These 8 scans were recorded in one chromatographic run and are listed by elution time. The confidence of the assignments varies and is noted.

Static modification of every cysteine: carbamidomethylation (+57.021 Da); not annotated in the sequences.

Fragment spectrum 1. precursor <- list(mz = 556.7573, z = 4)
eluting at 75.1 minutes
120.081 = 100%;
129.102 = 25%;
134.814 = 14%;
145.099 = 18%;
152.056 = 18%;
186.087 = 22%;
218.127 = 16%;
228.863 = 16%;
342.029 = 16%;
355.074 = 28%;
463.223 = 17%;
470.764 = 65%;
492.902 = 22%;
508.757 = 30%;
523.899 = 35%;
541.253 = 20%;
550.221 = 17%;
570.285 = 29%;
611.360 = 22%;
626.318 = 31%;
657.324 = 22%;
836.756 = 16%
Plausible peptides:
* KPTDGASSS[+79.9663]NCVTDISHLVR [25%]
* KPTDGASS[+79.9663]SNCVTDISHLVR [15%]
* KPTDGAS[+79.9663]SSNCVTDISHLVR [10%]
* something else [50%]
Neutral mass: 2223.000 Da
Identified fragments for the first candidate:
120.081 = 100% ?;
129.102 = 25% ?;
134.814 = 14% ?;
145.099 = 18% ?;
152.056 = 18% ?;
186.087 = 22% ?;
218.127 = 16% ?;
228.863 = 16% ?;
342.029 = 16% ?;
355.074 = 28% ?;
463.223 = 17% ?;
470.764 = 65% y8++;
492.902 = 22% ?;
508.757 = 30% ?;
523.899 = 35% ?;
541.253 = 20% ?;
550.221 = 17% ?;
570.285 = 29% b6;
611.360 = 22% y5;
626.318 = 31% ?;
657.324 = 22% b7;
836.756 = 16% ?

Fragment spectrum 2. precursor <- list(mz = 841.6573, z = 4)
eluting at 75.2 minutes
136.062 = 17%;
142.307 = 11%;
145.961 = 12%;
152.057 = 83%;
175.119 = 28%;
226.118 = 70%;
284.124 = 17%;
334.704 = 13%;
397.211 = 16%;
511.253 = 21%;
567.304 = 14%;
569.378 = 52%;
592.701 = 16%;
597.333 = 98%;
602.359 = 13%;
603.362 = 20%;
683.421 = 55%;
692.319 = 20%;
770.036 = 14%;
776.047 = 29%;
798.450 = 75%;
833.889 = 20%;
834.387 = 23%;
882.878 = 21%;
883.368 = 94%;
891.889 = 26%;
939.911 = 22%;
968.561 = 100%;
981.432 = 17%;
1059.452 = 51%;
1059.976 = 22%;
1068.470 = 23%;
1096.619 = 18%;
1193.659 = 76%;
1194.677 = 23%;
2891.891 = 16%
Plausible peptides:
* QRQPPGTQQSHSS[+79.9663]PGEITSSPQGLDNPALLR [50%]
* QRQPPGTQQSHS[+79.9663]SPGEITSSPQGLDNPALLR [15%]
* QRQPPGTQQS[+79.9663]HSSPGEITSSPQGLDNPALLR [10%]
* QRQPPGT[+79.9663]QQSHSSPGEITSSPQGLDNPALLR [5%]
* something else [20%]
Neutral mass: 3362.600 Da
Identified fragments for the first candidate:
136.062 = 17% ?;
142.307 = 11% ?;
145.961 = 12% ?;
152.057 = 83% ?;
175.119 = 28% y1;
226.118 = 70% internal QP;
284.124 = 17% internal PGE;
334.704 = 13% ?;
397.211 = 16% internal PGEI;
511.253 = 21% b9++;
567.304 = 14% ?;
569.378 = 52% y5;
592.701 = 16% ?;
597.333 = 98% y11++;
602.359 = 13% ?;
603.362 = 20% ?;
683.421 = 55% y6;
692.319 = 20% ?;
770.036 = 14% ?;
776.047 = 29% ?;
798.450 = 75% y7;
833.889 = 20% ?;
834.387 = 23% ?;
882.878 = 21% b16-H2O++;
883.368 = 94% b16-NH3++;
891.889 = 26% b16++;
939.911 = 22% b17-NH3++;
968.561 = 100% y9;
981.432 = 17% ?;
1059.452 = 51% ?;
1059.976 = 22% ?;
1068.470 = 23% ?;
1096.619 = 18% y10;
1193.659 = 76% y11;
1194.677 = 23% ?;
2891.891 = 16% ?

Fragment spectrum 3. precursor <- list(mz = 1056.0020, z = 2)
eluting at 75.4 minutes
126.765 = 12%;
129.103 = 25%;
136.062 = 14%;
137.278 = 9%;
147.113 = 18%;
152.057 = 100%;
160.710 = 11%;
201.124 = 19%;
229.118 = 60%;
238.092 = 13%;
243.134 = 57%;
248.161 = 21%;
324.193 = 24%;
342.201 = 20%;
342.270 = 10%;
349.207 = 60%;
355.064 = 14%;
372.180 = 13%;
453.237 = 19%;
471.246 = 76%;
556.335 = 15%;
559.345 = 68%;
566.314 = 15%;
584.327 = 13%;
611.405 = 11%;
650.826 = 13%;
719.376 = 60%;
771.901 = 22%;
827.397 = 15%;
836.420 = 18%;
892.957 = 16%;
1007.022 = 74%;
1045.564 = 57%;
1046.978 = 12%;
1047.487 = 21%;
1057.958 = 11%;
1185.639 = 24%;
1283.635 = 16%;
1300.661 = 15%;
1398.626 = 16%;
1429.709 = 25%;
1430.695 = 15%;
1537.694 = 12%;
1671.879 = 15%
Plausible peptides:
* EVIEIEDAS[+79.9663]PTKCPITTK [99%]
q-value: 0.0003
Neutral mass: 2109.989 Da
Order not fixed by the main ion series: E1-V2, D7-S9, P10-K12, P14-I15
Identified fragments:
126.765 = 12% ?;
129.103 = 25% y1-H2O;
136.062 = 14% ?;
137.278 = 9% ?;
147.113 = 18% y1;
152.057 = 100% ?;
160.710 = 11% ?;
201.124 = 19% a2;
229.118 = 60% b2;
238.092 = 13% ?;
243.134 = 57% internal IE;
248.161 = 21% y2;
324.193 = 24% b3-H2O;
342.201 = 20% b3;
342.270 = 10% ?;
349.207 = 60% y3;
355.064 = 14% ?;
372.180 = 13% ?;
453.237 = 19% b4-H2O;
471.246 = 76% b4;
556.335 = 15% a5;
559.345 = 68% y5;
566.314 = 15% b5-H2O;
584.327 = 13% b5;
611.405 = 11% ?;
650.826 = 13% y12-H3PO4++;
719.376 = 60% y6;
771.901 = 22% y14-H3PO4++;
827.397 = 15% ?;
836.420 = 18% y15-H3PO4++;
892.957 = 16% y16-H3PO4++;
1007.022 = 74% precursor-H3PO4++;
1045.564 = 57% y9;
1046.978 = 12% precursor-H2O++;
1047.487 = 21% precursor-NH3++;
1057.958 = 11% ?;
1185.639 = 24% y11-H3PO4;
1283.635 = 16% ?;
1300.661 = 15% y12-H3PO4;
1398.626 = 16% y12;
1429.709 = 25% y13-H3PO4;
1430.695 = 15% ?;
1537.694 = 12% ?;
1671.879 = 15% ?

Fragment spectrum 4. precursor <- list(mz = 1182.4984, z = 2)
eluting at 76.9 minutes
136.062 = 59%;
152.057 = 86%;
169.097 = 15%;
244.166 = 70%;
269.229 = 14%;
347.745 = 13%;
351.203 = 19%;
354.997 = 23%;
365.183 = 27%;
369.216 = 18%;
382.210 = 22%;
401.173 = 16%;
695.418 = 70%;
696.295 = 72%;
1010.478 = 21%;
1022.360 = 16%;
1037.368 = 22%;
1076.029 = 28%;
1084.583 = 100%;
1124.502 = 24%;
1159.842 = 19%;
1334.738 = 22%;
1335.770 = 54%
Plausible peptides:
* LPASPSGSEDLSSVSSS[+79.9663]PTSS[+79.9663]PK [25%]
* LPASPSGSEDLSSVS[+79.9663]SSPTSS[+79.9663]PK [10%]
* something else [65%]
Neutral mass: 2362.982 Da
Identified fragments for the first candidate:
136.062 = 59% ?;
152.057 = 86% ?;
169.097 = 15% ?;
244.166 = 70% y2;
269.229 = 14% ?;
347.745 = 13% ?;
351.203 = 19% b4-H2O;
354.997 = 23% ?;
365.183 = 27% ?;
369.216 = 18% b4;
382.210 = 22% ?;
401.173 = 16% ?;
695.418 = 70% ?;
696.295 = 72% y6;
1010.478 = 21% ?;
1022.360 = 16% ?;
1037.368 = 22% y9;
1076.029 = 28% ?;
1084.583 = 100% ?;
1124.502 = 24% ?;
1159.842 = 19% ?;
1334.738 = 22% ?;
1335.770 = 54% ?

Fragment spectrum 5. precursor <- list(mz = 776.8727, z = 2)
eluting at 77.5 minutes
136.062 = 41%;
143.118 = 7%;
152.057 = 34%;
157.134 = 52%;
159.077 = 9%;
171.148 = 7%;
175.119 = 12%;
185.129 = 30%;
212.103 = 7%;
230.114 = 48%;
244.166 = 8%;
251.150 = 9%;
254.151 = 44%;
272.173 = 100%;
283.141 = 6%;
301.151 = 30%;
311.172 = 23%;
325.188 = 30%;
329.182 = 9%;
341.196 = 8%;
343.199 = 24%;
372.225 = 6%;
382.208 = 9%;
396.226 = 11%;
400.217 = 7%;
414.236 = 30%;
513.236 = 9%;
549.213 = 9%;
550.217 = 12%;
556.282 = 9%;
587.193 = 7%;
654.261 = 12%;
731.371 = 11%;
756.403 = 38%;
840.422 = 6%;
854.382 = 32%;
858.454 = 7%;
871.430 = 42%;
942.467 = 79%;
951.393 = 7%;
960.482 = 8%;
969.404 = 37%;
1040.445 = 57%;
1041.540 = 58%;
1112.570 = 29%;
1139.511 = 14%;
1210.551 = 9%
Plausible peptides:
* ALSAAVADSLTNS[+79.9663]PR [95%]
Neutral mass: 1551.731 Da
Order not fixed by the main ion series: A1-L2, S3-A4, S9-L10, T11-S13
Identified fragments:
136.062 = 41% ?;
143.118 = 7% ?;
152.057 = 34% ?;
157.134 = 52% a2;
159.077 = 9% internal SA;
171.148 = 7% ?;
175.119 = 12% y1;
185.129 = 30% b2;
212.103 = 7% internal SAA-H2O;
230.114 = 48% internal SAA;
244.166 = 8% a3;
251.150 = 9% ?;
254.151 = 44% b3-H2O;
272.173 = 100% y2;
283.141 = 6% ?;
301.151 = 30% ?;
311.172 = 23% internal LTN-H2O;
325.188 = 30% b4-H2O;
329.182 = 9% internal LTN;
341.196 = 8% y3-H3PO4;
343.199 = 24% b4;
372.225 = 6% ?;
382.208 = 9% ?;
396.226 = 11% b5-H2O;
400.217 = 7% ?;
414.236 = 30% b5;
513.236 = 9% ?;
549.213 = 9% ?;
550.217 = 12% ?;
556.282 = 9% y5-H3PO4;
587.193 = 7% ?;
654.261 = 12% y5;
731.371 = 11% ?;
756.403 = 38% y7-H3PO4;
840.422 = 6% ?;
854.382 = 32% y7;
858.454 = 7% ?;
871.430 = 42% y8-H3PO4;
942.467 = 79% y9-H3PO4;
951.393 = 7% y8-H2O;
960.482 = 8% ?;
969.404 = 37% y8;
1040.445 = 57% y9;
1041.540 = 58% y10-H3PO4;
1112.570 = 29% y11-H3PO4;
1139.511 = 14% y10;
1210.551 = 9% y11

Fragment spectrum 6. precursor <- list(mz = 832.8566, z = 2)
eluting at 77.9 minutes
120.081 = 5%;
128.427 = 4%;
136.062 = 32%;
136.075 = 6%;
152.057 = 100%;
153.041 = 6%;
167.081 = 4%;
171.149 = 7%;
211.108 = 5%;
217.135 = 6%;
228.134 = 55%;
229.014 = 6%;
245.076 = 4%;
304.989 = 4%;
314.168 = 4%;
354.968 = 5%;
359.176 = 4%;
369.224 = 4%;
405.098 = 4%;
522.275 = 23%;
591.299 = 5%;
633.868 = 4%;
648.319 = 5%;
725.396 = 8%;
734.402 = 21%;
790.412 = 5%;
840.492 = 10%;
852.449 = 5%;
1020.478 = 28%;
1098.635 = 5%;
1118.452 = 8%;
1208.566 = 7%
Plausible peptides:
* VQMTSPSSTGS[+79.9663]PMFK [90%]
Neutral mass: 1663.699 Da
Order not fixed by the main ion series: V1-Q2, T4-S5, P6-S11, P12-K15
Identified fragments:
120.081 = 5% Imm-F;
128.427 = 4% ?;
136.062 = 32% ?;
136.075 = 6% ?;
152.057 = 100% ?;
153.041 = 6% ?;
167.081 = 4% ?;
171.149 = 7% ?;
211.108 = 5% b2-NH3;
217.135 = 6% ?;
228.134 = 55% b2;
229.014 = 6% ?;
245.076 = 4% ?;
304.989 = 4% ?;
314.168 = 4% ?;
354.968 = 5% ?;
359.176 = 4% b3;
369.224 = 4% ?;
405.098 = 4% ?;
522.275 = 23% y4;
591.299 = 5% y5-H3PO4;
633.868 = 4% ?;
648.319 = 5% y6-H3PO4;
725.396 = 8% ?;
734.402 = 21% ?;
790.412 = 5% ?;
840.492 = 10% ?;
852.449 = 5% ?;
1020.478 = 28% y10-H3PO4;
1098.635 = 5% ?;
1118.452 = 8% y10;
1208.566 = 7% y12-H3PO4

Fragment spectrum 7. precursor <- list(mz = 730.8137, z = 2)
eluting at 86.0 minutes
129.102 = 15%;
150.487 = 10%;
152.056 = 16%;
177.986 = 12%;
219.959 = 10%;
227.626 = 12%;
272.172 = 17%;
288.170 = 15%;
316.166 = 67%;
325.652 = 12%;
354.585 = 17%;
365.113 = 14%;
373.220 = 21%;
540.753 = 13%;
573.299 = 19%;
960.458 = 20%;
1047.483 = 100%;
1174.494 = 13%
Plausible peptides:
* S[+79.9663]FVSSNWAETPR [90%]
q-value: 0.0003
Neutral mass: 1459.613 Da
Order not fixed by the main ion series: S1-V3, S5-W7, A8-E9, P11-R12
Identified fragments:
129.102 = 15% ?;
150.487 = 10% ?;
152.056 = 16% ?;
177.986 = 12% ?;
219.959 = 10% ?;
227.626 = 12% ?;
272.172 = 17% y2;
288.170 = 15% ?;
316.166 = 67% b3-H3PO4;
325.652 = 12% ?;
354.585 = 17% ?;
365.113 = 14% ?;
373.220 = 21% y3;
540.753 = 13% ?;
573.299 = 19% y5;
960.458 = 20% y8;
1047.483 = 100% y9;
1174.494 = 13% ?

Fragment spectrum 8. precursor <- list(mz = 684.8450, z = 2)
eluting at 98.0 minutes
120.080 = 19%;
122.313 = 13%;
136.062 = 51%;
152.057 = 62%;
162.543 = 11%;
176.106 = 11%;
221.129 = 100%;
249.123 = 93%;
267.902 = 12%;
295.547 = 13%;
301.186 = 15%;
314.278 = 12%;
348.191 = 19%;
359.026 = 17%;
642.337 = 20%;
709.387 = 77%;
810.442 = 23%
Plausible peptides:
* TFVLTPELS[+79.9663]PGK [85%]
* something else [15%]
Neutral mass: 1367.675 Da
Order not fixed by the main ion series: T1-F2, L4-S9, P10-K12
Identified fragments:
120.080 = 19% Imm-F;
122.313 = 13% ?;
136.062 = 51% ?;
152.057 = 62% ?;
162.543 = 11% ?;
176.106 = 11% ?;
221.129 = 100% a2;
249.123 = 93% b2;
267.902 = 12% ?;
295.547 = 13% ?;
301.186 = 15% y3;
314.278 = 12% ?;
348.191 = 19% b3;
359.026 = 17% ?;
642.337 = 20% ?;
709.387 = 77% y7-H3PO4;
810.442 = 23% y8-H3PO4

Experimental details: Organism: Homo sapiens. The digesting enzyme was trypsin. Instrument: Q Exactive (fragmentation by HCD).